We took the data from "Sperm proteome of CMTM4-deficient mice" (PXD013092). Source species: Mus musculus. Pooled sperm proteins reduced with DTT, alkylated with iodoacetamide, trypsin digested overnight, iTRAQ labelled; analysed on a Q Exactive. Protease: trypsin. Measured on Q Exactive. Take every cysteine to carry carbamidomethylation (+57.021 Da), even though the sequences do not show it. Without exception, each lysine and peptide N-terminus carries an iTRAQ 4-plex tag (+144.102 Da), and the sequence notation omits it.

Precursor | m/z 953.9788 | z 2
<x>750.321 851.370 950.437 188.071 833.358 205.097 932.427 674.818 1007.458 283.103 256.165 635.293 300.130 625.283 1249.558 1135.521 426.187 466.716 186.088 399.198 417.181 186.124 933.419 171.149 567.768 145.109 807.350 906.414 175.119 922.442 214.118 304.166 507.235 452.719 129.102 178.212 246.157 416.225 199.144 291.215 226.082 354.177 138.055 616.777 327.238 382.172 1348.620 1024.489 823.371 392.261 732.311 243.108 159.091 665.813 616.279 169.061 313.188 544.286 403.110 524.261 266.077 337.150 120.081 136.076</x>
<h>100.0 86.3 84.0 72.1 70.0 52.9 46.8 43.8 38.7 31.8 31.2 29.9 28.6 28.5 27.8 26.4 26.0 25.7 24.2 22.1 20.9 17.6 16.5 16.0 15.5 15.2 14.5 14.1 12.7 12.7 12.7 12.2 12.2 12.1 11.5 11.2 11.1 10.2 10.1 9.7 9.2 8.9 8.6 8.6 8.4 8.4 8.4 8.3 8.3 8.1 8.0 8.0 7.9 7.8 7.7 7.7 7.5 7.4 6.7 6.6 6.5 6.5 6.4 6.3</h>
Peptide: TTCQDTVGQNVVVGVW
Est. probability: 0.99
Other candidates: none
Modifications: only the fixed ones
Molecular formula: C79[13C]3H131N22[15N]O27S
Monoisotopic mass: 1905.9376 Da
Mass error: +2.8 ppm
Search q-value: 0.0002
Measured neutral mass: 1905.943 Da
Order taken from the database: T2-C3, V12-G14
Interpreted peaks: cleaved tag = 145.109 | W immonium = 159.091 | internal VV-CO = 171.149 | internal GQ = 186.088 | internal NV-CO = 186.124 | internal VV = 199.144 | y(1)+ = 205.097 | internal NV = 214.118 | internal QN = 243.108 | b(1)+ = 246.157 | internal VVG = 256.165 | internal GQN = 300.130 | y(2)+ = 304.166 | internal NVV = 313.188 | internal VGQN = 399.198 | b(3)+ = 507.235 | b(4)+ = 635.293 | b(5)-H2O+ = 732.311 | b(5)+ = 750.321 | a(6)+ = 823.371 | b(6)-H2O+ = 833.358 | b(6)+ = 851.370 | a(7)+ = 922.442 | b(7)-H2O+ = 932.427 | b(7)-NH3+ = 933.419 | b(7)+ = 950.437 | b(8)+ = 1007.458 | b(9)+ = 1135.521 | b(10)+ = 1249.558 | b(11)+ = 1348.620